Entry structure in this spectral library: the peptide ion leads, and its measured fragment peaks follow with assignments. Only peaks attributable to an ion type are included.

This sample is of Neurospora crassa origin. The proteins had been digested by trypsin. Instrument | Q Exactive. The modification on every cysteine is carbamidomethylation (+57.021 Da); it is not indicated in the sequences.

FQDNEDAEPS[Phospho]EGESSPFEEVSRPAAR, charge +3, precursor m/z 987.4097
101.072,6 "Imm-Q"
102.056,7 "Imm-E"
112.088,7 "Imm-R-NH3"
120.081,97 "Imm-F"
175.119,45 "y1"
240.134,3 "int. PAA"
259.110,13 "b2-NH3"
276.136,20 "b2"
329.190,3 "y6²⁺"
359.120,8 "int. DNE"
391.164,4 "b3"
414.247,14 "y4"
629.833,8 "y11²⁺"
716.865,18 "y13²⁺"
781.386,3 "y14²⁺"
809.897,21 "y15²⁺"
865.416,4 "y16-H2O²⁺"
874.417,7 "y16²⁺"
908.924,4 "y17-H3PO4²⁺"
957.455,100 "y18-H3PO4²⁺"
1021.983,9 "y19-H3PO4²⁺"
1057.498,24 "y20-H3PO4²⁺"
1115.005,13 "y21-H3PO4²⁺"
1179.534,3 "y22-H3PO4²⁺"
1236.549,4 "y23-H3PO4²⁺"
1294.063,4 "y24-H3PO4²⁺"
1294.565,7 "y24-H3PO4²⁺ M+1"
Conf.: high, 99%

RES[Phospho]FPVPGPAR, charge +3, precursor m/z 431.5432
112.088,5 "Imm-R-NH3"
120.081,37 "Imm-F"
129.113,2 "a1"
157.109,2 "y1-H2O"
158.093,9 "y1-NH3"
175.119,36 "y1"
226.119,2 "int. GPA"
249.144,11 "y5²⁺"
258.155,2 "a2"
286.151,8 "b2"
323.171,2 "int. PGPA"
326.183,5 "y3-NH3"
343.208,9 "y3"
355.172,17 "b3-H3PO4"
383.205,6 "y4-NH3"
480.258,6 "y5-NH3"
497.284,72 "y5"
502.242,100 "b4-H3PO4"
Conf.: high, 99%

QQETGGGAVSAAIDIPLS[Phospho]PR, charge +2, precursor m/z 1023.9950
101.072,15 "a1"
102.056,9 "Imm-E"
175.119,26 "y1"
212.104,17 "int. SAA-H2O"
230.114,10 "int. SAA"
239.114,19 "b2-H2O"
240.098,33 "b2-NH3"
243.110,8 "int. GGGA"
257.125,14 "b2"
258.146,6 "int. AVS"
272.172,100 "y2"
300.158,16 "int. AID"
341.193,6 "y3-H3PO4"
368.156,13 "b3-H2O"
369.141,9 "b3-NH3"
371.193,9 "int. AAID"
386.167,6 "b3"
439.172,6 "y3"
551.332,71 "y5-H3PO4"
584.228,10 "b6-NH3"
641.251,24 "b7-NH3"
649.309,24 "y5"
664.416,43 "y6-H3PO4"
711.312,6 "b8-H2O"
762.397,8 "y6"
779.444,15 "y7-H3PO4"
892.530,7 "y8-H3PO4"
963.568,11 "y9-H3PO4"
1034.596,9 "y10-H3PO4"
1121.634,24 "y11-H3PO4"
1220.690,8 "y12-H3PO4"
1462.789,6 "y16-H3PO4"
Conf.: high, 99%